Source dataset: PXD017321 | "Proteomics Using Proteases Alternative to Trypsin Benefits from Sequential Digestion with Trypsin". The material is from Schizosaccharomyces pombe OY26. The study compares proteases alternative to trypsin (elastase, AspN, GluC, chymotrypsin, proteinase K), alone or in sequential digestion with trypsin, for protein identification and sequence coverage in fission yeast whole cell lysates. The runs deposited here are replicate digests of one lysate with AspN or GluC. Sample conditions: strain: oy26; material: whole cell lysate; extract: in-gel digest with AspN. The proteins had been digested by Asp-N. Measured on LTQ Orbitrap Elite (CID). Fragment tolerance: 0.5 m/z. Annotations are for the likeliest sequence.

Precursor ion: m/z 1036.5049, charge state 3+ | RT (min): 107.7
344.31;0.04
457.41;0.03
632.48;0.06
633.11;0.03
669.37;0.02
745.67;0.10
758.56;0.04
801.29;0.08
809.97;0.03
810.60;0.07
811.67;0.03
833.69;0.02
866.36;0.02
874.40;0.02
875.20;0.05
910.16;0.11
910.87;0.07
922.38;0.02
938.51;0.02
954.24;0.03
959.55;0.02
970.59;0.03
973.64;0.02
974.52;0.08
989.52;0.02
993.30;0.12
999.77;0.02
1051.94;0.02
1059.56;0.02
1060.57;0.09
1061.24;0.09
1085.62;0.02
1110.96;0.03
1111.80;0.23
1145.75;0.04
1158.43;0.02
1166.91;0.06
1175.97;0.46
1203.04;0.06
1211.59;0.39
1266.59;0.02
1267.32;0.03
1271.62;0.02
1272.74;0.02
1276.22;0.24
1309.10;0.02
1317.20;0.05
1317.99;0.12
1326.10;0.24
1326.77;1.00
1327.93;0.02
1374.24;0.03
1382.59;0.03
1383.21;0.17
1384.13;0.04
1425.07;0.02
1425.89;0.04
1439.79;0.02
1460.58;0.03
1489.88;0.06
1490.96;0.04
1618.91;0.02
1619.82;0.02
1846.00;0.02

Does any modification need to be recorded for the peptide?
No, none.

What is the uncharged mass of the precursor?
A neutral mass of 3106.493 Da follows from (m/z − 1.00728) × 3.

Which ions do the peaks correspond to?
[(810.60, "y7"), (632.48, "y11++"), (910.16, "y16++"), (974.52, "y17++ +E"), (1060.57, "y19++ +AT"), (1175.97, "y21++ +ET"), (1211.59, "y22++ +A"), (1326.10, "y24++ +TE"), (344.31, "b3 +DDL"), (457.41, "b4 +I"), (758.56, "b7 +TEA"), (1059.56, "b10 +ETA"), (1085.62, "b20++"), (1425.07, "b26++"), (993.30, "b27+++ +K"), (669.37, "b6-H2O"), (970.59, "b9-H2O"), (745.67, "b14++ or y13++"), (801.29, "y14-H2O++ or b15-H2O++"), (811.67, "y7 M+1")]

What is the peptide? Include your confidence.
DDLITEAETATEAEEPEPEVQFGFKAKL (almost certain)